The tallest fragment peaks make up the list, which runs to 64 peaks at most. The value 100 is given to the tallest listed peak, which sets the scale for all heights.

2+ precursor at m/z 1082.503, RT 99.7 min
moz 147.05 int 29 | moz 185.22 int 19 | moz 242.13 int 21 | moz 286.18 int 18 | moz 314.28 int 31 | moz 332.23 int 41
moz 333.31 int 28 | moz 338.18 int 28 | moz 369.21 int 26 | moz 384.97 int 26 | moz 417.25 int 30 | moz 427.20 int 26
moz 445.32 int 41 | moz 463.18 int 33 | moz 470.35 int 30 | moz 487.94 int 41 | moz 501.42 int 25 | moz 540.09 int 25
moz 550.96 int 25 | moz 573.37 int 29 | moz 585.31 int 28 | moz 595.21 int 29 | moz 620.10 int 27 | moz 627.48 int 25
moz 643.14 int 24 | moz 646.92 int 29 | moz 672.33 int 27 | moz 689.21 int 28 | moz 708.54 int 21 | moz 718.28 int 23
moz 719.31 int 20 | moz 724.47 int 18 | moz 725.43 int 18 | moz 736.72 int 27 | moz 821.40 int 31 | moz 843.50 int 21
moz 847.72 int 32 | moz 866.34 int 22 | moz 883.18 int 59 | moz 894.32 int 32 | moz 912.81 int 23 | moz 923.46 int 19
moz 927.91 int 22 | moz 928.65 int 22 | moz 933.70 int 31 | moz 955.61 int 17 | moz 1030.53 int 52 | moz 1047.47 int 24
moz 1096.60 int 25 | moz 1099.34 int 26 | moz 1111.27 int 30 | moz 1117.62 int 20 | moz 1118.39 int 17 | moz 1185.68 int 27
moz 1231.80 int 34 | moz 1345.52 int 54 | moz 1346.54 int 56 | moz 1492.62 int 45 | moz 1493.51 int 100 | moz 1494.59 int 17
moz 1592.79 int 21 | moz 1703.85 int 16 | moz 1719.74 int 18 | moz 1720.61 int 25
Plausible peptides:
* SPFLQVFNNSPDESTYYR: 99%
Theoretical neutral mass: 2162.9909 Da; Backbone bonds with an ion: 12 of 17; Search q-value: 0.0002; Protein's organism: Danio rerio; Neutral mass: 2162.991 Da
Peak identities: 338.18 y2, 501.42 y3, 689.21 y5, 1030.53 y8, 1345.52 y11, 1492.62 y12, 1719.74 y14, 185.22 b2, 332.23 b3, 445.32 b4, 573.37 b5, 1047.47 b9, 1346.54 b12, 585.31 y4-NH3, 314.28 b3-H2O, 427.20 b4-H2O, 417.25 a4, 672.33 b6 or y5-NH3, 933.70 b8 or y7, 1117.62 y9 or b10-NH3, 1231.80 b11 or y10

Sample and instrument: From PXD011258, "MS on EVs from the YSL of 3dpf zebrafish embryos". The sample was prepared from Danio rerio. The sample: material: extracellular vesicles. The enzyme used for digestion was trypsin. Instrument used: LTQ Orbitrap. Fragmentation used: HCD. Fragment tolerance: 0.5 m/z.